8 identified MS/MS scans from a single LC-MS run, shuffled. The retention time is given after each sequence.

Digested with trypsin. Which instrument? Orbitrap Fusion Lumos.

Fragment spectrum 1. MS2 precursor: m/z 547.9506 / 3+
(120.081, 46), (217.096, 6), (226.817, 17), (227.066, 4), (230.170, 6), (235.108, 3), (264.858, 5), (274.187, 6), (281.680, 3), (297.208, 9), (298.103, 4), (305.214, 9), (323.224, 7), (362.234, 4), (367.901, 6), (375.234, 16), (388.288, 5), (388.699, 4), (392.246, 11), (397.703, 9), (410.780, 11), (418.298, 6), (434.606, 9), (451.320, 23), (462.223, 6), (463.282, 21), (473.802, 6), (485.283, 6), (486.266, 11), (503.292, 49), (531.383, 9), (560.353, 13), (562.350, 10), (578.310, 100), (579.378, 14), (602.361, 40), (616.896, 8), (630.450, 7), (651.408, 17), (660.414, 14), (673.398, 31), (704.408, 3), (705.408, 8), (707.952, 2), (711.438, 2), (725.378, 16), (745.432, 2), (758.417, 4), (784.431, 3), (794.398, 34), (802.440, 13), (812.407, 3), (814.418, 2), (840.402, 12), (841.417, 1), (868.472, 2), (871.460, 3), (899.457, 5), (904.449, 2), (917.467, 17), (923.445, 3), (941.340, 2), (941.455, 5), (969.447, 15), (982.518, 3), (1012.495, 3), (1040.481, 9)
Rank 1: [TMTpro]-SADFS[Formyl]EAVQTVR, probability 90%
Peak identities: b3 (578.310), y4 (503.292), imm(F) (120.081), y5 (602.361), y6 (673.398), b2 (463.282), y8 (917.467), y3 (375.234), b4 (725.378), b6 (969.447), y7 (802.440), b5 (840.402), y4-NH3 (486.266), b1 (392.246), b7 (1040.481), intact tag (305.214), y4-H2O (485.283), y2 (274.187), a6 (941.455), y8-H2O (899.457), y7-H2O (784.431), a7 (1012.495), a5 (812.407)
Recorded at 60.3 min

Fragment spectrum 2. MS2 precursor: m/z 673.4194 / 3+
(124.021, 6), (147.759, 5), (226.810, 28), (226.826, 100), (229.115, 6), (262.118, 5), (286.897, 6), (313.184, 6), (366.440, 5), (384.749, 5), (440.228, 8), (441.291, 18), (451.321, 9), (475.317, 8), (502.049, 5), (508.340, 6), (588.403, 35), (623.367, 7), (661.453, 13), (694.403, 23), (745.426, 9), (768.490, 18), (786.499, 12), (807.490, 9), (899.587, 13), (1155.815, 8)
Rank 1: [TMTpro]-AVIPTIIAQIAS[Formyl]GK[TMTpro], probability 90%
Peak identities: b3 (588.403), y4 (694.403), b5-H2O (768.490), b6 (899.587), b5 (786.499), y1 (451.321), y5 (807.490), b2 (475.317), y3 (623.367), y2 (508.340), internal IAQ (313.184)
Recorded at 94.8 min

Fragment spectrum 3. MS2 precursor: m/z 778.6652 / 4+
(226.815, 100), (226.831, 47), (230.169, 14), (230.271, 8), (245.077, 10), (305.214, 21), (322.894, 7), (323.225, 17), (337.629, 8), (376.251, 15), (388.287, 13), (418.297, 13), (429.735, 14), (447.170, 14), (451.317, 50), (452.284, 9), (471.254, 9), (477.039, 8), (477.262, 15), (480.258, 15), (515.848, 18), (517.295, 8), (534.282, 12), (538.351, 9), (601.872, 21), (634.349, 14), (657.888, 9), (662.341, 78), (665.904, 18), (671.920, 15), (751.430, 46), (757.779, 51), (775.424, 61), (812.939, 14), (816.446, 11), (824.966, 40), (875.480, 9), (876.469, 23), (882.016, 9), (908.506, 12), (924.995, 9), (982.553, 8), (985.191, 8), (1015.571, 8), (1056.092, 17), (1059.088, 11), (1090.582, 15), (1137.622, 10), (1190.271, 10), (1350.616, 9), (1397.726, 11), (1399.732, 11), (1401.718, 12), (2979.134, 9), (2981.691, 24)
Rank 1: [TMTpro]-GDGQITTEDELFGNQGDK[TMTpro]FK[TMTpro], probability 99%
Peak identities: b4 (662.341), b5 (775.424), y1 (451.317), y8++ (751.430), y9++ (824.966), b6 (876.469), y5++ (601.872), intact tag (305.214), y3++ (515.848), y6++ (665.904), b2 (477.262), internal TTED (447.170), a4 (634.349), b3 (534.282), y9-NH3++ (816.446), b10 (1350.616)
Recorded at 71.5 min

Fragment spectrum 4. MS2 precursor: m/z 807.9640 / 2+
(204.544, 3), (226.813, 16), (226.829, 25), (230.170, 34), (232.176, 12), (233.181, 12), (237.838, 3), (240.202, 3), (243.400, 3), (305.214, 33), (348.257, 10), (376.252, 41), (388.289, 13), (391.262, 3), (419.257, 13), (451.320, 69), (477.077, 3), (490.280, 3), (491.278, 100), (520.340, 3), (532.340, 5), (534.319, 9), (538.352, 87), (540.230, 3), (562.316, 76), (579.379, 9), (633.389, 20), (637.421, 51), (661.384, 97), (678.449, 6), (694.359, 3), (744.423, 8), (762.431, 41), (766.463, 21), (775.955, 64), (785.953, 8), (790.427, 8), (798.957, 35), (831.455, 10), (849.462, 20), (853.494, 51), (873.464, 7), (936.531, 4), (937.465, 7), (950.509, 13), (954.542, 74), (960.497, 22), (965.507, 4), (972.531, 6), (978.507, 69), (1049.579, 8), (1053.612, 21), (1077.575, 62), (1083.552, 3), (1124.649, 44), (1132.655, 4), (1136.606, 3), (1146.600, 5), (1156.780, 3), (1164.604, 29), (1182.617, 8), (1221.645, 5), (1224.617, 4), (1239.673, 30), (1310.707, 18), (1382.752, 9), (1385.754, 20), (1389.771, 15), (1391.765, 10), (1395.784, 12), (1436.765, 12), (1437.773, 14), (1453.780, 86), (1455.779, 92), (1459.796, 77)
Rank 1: [TMTpro]-ADAVTSEVSK[TMTpro], probability 99%
Peak identities: b2 (491.278), b4 (661.384), y2 (538.352), b3 (562.316), y6 (954.542), y1 (451.320), b7 (978.507), b8 (1077.575), y3 (637.421), y5 (853.494), y8 (1124.649), b5 (762.431), b1 (376.252), p-H2O++ (798.957), intact tag (305.214), y9 (1239.673), b9 (1164.604), b7-H2O (960.497), y7 (1053.612), y4 (766.463), b6 (849.462), a4 (633.389), a7 (950.509), b6-H2O (831.455), a1 (348.257), a3 (534.319), b5-H2O (744.423), a8 (1049.579), b9-H2O (1146.600), y6-H2O (936.531), a9 (1136.606), y2-H2O (520.340)
Recorded at 50.3 min

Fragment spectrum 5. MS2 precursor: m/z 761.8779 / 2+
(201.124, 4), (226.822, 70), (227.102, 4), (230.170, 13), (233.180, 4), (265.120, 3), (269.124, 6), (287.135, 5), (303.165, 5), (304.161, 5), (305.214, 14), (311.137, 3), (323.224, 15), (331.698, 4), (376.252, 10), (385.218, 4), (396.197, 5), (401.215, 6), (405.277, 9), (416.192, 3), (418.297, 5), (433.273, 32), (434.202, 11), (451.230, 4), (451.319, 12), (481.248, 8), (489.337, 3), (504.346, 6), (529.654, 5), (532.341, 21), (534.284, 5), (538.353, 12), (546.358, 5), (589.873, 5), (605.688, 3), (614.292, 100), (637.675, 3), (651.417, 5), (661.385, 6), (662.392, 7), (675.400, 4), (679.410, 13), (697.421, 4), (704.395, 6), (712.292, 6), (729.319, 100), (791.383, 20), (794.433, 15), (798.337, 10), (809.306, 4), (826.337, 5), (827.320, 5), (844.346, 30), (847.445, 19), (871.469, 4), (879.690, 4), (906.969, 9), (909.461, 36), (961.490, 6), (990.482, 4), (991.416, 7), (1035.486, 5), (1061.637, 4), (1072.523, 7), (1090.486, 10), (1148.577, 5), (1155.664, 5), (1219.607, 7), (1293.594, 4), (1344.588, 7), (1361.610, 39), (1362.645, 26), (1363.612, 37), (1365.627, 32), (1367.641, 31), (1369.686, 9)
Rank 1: [TMTpro]-QVFN[Deamidated]DYFER, probability 99%
Peak identities: y5 (729.319), y4 (614.292), b5 (909.461), b1 (433.273), y6 (844.346), b2 (532.341), b4 (794.433), intact tag (305.214), b3 (679.410), y3-NH3 (434.202), y8 (1090.486), a1 (405.277), y7 (991.416), b6 (1072.523), a2 (504.346), y5-NH3 (712.292), y6-NH3 (827.320), a3 (651.417), y2-NH3 (287.135), y6-H2O (826.337), y2 (304.161), y3 (451.230), internal YF (311.137)
Recorded at 65.9 min

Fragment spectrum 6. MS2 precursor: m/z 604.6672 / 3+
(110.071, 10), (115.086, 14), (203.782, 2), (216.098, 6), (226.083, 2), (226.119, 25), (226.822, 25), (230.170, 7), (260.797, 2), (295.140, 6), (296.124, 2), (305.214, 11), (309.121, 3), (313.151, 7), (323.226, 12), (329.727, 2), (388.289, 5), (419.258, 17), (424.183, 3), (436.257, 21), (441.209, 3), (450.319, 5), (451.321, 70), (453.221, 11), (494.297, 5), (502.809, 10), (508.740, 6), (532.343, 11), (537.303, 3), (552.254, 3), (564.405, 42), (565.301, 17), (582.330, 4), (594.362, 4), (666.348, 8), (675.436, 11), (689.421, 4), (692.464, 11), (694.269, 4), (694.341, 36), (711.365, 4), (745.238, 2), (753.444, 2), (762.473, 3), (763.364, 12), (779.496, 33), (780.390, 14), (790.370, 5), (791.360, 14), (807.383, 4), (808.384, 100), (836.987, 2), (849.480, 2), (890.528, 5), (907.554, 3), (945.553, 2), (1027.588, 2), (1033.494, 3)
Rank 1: [TMTpro]-MEQ[Deamidated]NPQSQLK[TMTpro], probability 98%
Peak identities: b4 (808.384), y1 (451.321), y2 (564.405), b3 (694.341), y4 (779.496), internal PQ (226.119), b1 (436.257), b2 (565.301), a4 (780.390), b4-NH3 (791.360), intact tag (305.214), y3 (692.464), y3-NH3 (675.436), y6++ (502.809), a3 (666.348), internal PQS (313.151), internal PQS-H2O (295.140), internal QS (216.098), y6-NH3++ (494.297), b4-H2O (790.370), y5-NH3 (890.528), y4-NH3 (762.473), a2 (537.303), b6 (1033.494), internal PQSQ (441.209), y5 (907.554)
Recorded at 51.4 min

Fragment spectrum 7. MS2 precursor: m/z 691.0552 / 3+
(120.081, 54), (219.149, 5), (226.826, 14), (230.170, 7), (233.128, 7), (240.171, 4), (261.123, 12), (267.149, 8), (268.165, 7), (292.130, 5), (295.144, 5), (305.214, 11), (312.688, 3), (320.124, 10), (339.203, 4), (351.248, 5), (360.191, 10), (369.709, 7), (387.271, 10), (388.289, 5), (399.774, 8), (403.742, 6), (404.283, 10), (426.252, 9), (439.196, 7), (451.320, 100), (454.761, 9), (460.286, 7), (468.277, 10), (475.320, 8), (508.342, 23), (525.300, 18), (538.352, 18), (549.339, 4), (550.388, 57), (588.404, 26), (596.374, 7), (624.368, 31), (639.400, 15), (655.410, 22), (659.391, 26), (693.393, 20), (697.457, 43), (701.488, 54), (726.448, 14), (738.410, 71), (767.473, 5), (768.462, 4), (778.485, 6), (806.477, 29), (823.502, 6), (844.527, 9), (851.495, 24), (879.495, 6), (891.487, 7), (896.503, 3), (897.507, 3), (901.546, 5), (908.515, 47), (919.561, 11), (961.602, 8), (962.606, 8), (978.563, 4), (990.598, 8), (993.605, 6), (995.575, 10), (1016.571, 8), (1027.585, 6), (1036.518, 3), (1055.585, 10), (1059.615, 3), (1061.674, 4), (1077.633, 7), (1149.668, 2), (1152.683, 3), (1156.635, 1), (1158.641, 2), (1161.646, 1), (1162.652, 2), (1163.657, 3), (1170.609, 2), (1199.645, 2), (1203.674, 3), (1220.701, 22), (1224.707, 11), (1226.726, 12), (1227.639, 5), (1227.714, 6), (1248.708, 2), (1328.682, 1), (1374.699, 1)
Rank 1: [TMTpro]-YGVNLGFN[Deamidated]GFFVK[TMTpro], probability 99%
Peak identities: y1 (451.320), b4 (738.410), y2 (550.388), imm(F) (120.081), b6 (908.515), y3 (697.457), b3 (624.368), b5 (851.495), b2 (525.300), intact tag (305.214), b7 (1055.585), b1 (468.277), internal GFN[Deamidated] (320.124), y4 (844.527), internal FF-CO (267.149), y6 (1016.571), a3 (596.374), b6-NH3 (891.487), a5 (823.502), a7 (1027.585), y5 (901.546), internal FF (295.144), b9 (1227.639), a9 (1199.645), b8 (1170.609), b10 (1374.699)
Recorded at 89.2 min

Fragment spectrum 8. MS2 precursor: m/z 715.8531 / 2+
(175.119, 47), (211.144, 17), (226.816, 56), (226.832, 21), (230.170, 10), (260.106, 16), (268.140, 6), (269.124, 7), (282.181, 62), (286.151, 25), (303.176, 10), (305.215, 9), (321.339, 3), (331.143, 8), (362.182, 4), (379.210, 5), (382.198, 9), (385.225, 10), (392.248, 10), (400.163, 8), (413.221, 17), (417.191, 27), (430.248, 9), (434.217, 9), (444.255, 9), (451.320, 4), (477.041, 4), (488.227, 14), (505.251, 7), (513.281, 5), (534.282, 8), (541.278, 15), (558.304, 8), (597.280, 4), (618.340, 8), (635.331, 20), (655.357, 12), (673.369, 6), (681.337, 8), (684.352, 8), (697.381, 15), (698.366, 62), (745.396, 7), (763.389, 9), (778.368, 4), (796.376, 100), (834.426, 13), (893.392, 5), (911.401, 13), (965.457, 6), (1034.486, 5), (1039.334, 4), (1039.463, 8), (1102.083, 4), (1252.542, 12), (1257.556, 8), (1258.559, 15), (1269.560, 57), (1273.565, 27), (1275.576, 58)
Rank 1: [TMTpro]-SQN[Deamidated]GAAMSFGR, probability 99%
Peak identities: y8 (796.376), y1 (175.119), b3 (635.331), b6 (834.426), y9 (911.401), b1 (392.248), intact tag (305.215), b5 (763.389), internal GAAM (331.143), y10 (1039.463), b7 (965.457), y9-H2O (893.392), b8-H2O (1034.486), y3 (379.210), y3-NH3 (362.182), y8-H2O (778.368), y5 (597.280)
Recorded at 47.3 min